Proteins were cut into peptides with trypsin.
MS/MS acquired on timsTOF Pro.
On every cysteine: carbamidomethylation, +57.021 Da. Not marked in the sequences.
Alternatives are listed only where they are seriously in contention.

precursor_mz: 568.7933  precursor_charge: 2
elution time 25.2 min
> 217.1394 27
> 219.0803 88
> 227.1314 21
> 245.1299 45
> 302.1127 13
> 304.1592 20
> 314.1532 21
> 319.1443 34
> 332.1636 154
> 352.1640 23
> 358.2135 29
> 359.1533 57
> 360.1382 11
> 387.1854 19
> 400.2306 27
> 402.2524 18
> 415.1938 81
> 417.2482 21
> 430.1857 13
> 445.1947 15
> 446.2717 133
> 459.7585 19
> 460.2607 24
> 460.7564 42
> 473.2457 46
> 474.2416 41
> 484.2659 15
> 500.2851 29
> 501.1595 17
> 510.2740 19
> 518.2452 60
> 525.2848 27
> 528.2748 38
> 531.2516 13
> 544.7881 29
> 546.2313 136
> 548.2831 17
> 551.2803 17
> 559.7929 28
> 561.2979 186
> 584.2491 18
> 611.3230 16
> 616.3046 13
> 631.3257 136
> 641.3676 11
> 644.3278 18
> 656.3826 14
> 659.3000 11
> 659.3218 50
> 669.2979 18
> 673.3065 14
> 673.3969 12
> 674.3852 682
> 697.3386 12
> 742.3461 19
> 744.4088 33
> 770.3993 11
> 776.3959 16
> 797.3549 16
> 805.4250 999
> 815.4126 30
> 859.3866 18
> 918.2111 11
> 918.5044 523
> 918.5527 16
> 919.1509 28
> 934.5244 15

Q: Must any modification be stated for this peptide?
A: The answer is no.

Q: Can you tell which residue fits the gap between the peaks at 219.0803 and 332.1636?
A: The observed gap, 113.0833, agrees with the residue mass of leucine or isoleucine (L/I), 113.0841.

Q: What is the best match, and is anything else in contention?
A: SMIMLDWLK
Match confidence: 99%

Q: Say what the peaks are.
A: y_3 (446.2717); y_4 (561.2979); y_5 (674.3852); y_6 (805.4250); y_7 (918.5044); y_7 2+ (459.7585); y_8 2+ (525.2848); b_2 (219.0803); b_3 (332.1636); y_5-H2O (656.3826); b_3-H2O (314.1532); b_4-H2O (445.1947); b_6-H2O (673.3065); b_7-H2O (859.3866); precursor-H2O 2+ (559.7929); int. MI (245.1299); int. DW (302.1127); int. IML (358.2135); int. LDW (415.1938)